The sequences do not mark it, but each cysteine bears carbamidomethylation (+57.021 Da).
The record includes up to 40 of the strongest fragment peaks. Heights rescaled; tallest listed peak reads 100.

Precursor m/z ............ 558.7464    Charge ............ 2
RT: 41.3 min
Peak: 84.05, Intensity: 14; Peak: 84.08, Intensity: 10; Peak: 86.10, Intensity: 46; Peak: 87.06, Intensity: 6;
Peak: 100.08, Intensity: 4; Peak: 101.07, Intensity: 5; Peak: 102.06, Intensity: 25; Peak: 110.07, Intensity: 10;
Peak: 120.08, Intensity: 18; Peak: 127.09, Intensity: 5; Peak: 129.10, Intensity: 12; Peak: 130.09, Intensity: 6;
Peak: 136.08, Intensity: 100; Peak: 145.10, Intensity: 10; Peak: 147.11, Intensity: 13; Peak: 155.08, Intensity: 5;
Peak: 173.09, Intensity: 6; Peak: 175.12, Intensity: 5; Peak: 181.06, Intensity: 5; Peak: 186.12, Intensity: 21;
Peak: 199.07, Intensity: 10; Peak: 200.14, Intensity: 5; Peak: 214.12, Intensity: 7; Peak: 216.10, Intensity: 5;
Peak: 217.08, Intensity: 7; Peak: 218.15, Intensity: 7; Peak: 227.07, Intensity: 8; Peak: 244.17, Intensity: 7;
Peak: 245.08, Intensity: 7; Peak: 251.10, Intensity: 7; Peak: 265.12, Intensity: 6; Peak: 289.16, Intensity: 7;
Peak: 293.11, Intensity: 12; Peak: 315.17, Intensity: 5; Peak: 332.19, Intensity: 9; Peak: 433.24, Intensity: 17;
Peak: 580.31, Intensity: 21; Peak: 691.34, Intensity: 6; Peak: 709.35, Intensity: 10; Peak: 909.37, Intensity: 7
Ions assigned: 147.11: y1 +K; 218.15: y2 +A; 332.19: y3 +N; 433.24: y4 +T; 580.31: y5 +F; 709.35: y6 +E; 245.08: b2 +ED; 129.10: y1-H2O; 130.09: y1-NH3; 200.14: y2-H2O; 315.17: y3-NH3; 691.34: y6-H2O; 227.07: b2-H2O; 102.06: a1; 217.08: a2; 216.10: internal TN; 265.12: internal YE-CO; 293.11: internal YE; 84.05: immonium E-H2O; 84.08: immonium K-NH3; 87.06: immonium N; 120.08: immonium F; 136.08: immonium Y
Best match: EDYEFTNAK
Estimated probability: 0.99
Elemental formula: C49H69N11O19; Calculated monoisotopic mass: 1115.4771 Da; Mass error: +1.0 ppm; Intensity explained: 66%; Backbone bonds with an ion: 7 of 8; Precursor neutral mass: 1115.478 Da; Order not shown by the fragments: E1-D2

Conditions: Enzyme: trypsin. Spectrometer: Q Exactive.